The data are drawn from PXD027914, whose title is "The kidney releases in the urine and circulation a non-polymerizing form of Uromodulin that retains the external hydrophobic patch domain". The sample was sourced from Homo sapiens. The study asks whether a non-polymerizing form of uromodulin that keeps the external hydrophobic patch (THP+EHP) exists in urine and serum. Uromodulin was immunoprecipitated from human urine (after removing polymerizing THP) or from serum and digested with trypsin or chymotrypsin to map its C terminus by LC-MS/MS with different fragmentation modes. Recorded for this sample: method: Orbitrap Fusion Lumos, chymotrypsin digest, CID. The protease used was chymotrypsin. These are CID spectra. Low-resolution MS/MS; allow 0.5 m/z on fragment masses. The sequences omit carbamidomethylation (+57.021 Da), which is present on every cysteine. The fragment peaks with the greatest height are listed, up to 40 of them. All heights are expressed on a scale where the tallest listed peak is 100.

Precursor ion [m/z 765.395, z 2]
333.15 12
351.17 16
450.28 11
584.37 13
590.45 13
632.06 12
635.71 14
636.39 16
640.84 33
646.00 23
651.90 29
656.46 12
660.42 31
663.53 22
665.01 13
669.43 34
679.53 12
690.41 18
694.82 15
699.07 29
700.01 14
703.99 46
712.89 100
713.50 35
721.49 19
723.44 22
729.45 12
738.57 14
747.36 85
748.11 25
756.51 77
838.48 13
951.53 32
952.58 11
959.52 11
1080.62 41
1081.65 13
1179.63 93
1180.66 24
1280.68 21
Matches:
- GGLPRLEDLEVTGSS, probability 0.99
Mods: none
Explained intensity: 55%
Protein: Carboxypeptidase N subunit 2 (CPN2, P22792)
Protein positions: 94-108
Measured neutral mass: 1528.775 Da
Peptide ends: one end was not made by the enzyme
Identified fragments:
333.15 12 y4-18
351.17 16 y4
450.28 11 y5
584.37 13 n/a
590.45 13 b11^2
632.06 12 n/a
635.71 14 n/a
636.39 16 n/a
640.84 33 b12^2
646.00 23 n/a
651.90 29 y12^2
656.46 12 n/a
660.42 31 n/a
663.53 22 n/a
665.01 13 n/a
669.43 34 b13^2
679.53 12 n/a
690.41 18 n/a
694.82 15 n/a
699.07 29 n/a
700.01 14 n/a
703.99 46 n/a
712.89 100 b14^2
713.50 35 n/a
721.49 19 n/a
723.44 22 b7
729.45 12 n/a
738.57 14 n/a
747.36 85 n/a
748.11 25 n/a
756.51 77 p-18^2
838.48 13 b8
951.53 32 b9
952.58 11 b9 iso1
959.52 11 n/a
1080.62 41 b10
1081.65 13 b10 iso1
1179.63 93 b11
1180.66 24 b11 iso1
1280.68 21 b12